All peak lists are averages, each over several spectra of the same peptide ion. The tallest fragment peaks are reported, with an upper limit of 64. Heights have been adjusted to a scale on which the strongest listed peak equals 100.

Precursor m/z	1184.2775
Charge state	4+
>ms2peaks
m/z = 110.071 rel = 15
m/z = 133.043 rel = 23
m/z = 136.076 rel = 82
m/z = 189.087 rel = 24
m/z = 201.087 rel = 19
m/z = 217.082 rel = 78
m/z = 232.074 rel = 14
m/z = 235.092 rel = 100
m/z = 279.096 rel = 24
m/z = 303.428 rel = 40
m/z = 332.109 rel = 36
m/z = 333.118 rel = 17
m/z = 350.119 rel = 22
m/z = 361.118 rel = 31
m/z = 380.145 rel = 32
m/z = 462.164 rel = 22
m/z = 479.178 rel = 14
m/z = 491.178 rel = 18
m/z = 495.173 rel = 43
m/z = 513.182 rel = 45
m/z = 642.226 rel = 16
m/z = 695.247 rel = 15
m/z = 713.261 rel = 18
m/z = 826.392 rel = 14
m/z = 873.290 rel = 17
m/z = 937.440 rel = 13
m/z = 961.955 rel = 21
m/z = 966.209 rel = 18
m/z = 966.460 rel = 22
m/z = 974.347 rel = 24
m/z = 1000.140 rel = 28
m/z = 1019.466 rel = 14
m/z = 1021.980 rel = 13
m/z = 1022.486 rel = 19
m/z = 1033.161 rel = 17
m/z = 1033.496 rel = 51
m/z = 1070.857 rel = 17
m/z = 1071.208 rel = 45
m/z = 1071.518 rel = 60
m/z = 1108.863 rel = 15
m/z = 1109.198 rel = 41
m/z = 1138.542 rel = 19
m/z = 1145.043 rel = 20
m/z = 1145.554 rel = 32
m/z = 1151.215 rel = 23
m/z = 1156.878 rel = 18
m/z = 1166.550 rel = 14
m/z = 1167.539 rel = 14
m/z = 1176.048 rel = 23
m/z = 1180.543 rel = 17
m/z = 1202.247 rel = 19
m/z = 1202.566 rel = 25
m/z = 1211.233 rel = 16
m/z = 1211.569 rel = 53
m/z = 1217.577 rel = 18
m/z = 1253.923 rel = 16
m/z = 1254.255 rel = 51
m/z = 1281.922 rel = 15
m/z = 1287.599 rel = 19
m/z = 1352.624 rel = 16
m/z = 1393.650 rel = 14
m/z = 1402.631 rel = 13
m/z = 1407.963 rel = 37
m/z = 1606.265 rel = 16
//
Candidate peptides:
1. GTC[Carbamidomethyl]QTYILGQRDGKAETYFVALDDTGHVIN[Deamidated]SGYQTC[Carbamidomethyl]AEYDTD	probable, 90%
Mods: carbamidomethylation on C3, deamidation on N30 and carbamidomethylation on C36
Molecular formula: C202H301N53O75S2
Calculated mass: 4733.0810 Da
Bond coverage: 16 of 41
Protein match: Osmotically-inducible putative lipoprotein OsmE (osmE, P0ADB1)
Protein positions: 66-107
Taxon: Escherichia coli
Residues the ladder does not order: G1-L8, G9-D12, G13-Y18, F19-V20, A21-H27, S31-Y33, T41-D42
Peak assignments:
110.071,imm H
133.043,imm C(cam)
136.076,imm Y
201.087,int AE
217.082,y(2)-H2O
232.074,int C[Carbamidomethyl]A
235.092,y(2)
279.096,int YD
332.109,y(3)-H2O
333.118,int TC[Carbamidomethyl]A
350.119,y(3)
361.118,int C[Carbamidomethyl]AE
380.145,int YDT
462.164,int TC[Carbamidomethyl]AE
479.178,int AEYD
495.173,y(4)-H2O
513.182,y(4)
642.226,y(5)
695.247,y(6)-H2O
713.261,y(6)
873.290,y(7)
937.440,b(8)
974.347,y(8)
1000.140,b(27)+++
1021.980,b(18)++
1022.486,b(18)++ isotope
1033.161,b(28)+++
1033.496,b(28)+++ isotope
1070.857,b(29)+++
1071.208,b(29)+++ isotope
1109.198,b(30)+++
1145.043,b(20)++
1145.554,b(20)++ isotope
1211.569,b(33)+++
1254.255,b(34)+++
1393.650,b(12)
1407.963,b(38)+++

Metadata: organism=Escherichia coli. The fragments were produced by HCD.